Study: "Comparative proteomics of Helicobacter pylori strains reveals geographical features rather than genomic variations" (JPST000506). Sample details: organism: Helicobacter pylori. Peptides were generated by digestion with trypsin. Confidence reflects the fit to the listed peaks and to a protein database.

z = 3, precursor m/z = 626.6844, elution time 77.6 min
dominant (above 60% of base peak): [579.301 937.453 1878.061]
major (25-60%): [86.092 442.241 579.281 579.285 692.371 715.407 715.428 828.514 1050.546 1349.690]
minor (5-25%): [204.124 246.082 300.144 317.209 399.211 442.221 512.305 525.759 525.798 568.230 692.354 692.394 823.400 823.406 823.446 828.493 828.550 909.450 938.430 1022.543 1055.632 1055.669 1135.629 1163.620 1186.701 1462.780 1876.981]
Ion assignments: y7 = 715.428; y8 +I = 828.514; y10 +NL = 1055.632; y11 +M = 1186.701; b3 +[Carbamidomethyl]-RLD = 442.241; b4 +H = 579.301; b5 +L = 692.394; b6 +M = 823.406; b7 +N = 937.453; b8 +L = 1050.546; b9 +I = 1163.620; b11 +GE = 1349.690; b12 +L = 1462.780; a9 = 1135.629; p = 1878.061
Likeliest peptide: [Carbamidomethyl]-RLDHLMNLIGELVLGK, probability 0.70